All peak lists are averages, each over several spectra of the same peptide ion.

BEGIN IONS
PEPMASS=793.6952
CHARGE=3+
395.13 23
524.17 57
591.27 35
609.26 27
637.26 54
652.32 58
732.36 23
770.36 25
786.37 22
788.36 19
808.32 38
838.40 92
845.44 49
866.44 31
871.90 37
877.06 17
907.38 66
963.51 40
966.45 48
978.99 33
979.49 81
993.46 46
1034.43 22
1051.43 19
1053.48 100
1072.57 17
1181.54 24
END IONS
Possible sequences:
* AYC(cam)EIGNVGSFQSQWDNLYK (99%)
Modified residues: carbamidomethylation on C3
Theoretical neutral mass: 2378.0637 Da
Order not shown by the fragments: A1-C3, G6-N7, G9-S10, D16-K20
Peak annotations: {"395.13": "b3", "524.17": "b4", "591.27": "y9^2", "609.26": "a5", "637.26": "b5", "652.32": "y5", "786.37": "y13^2", "808.32": "b7", "838.40": "y6", "871.90": "y15^2", "907.38": "b8", "966.45": "y7", "1051.43": "b10", "1053.48": "y8", "1181.54": "y9"}

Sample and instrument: Organism(s): Zea mays. Fragmentation | CID.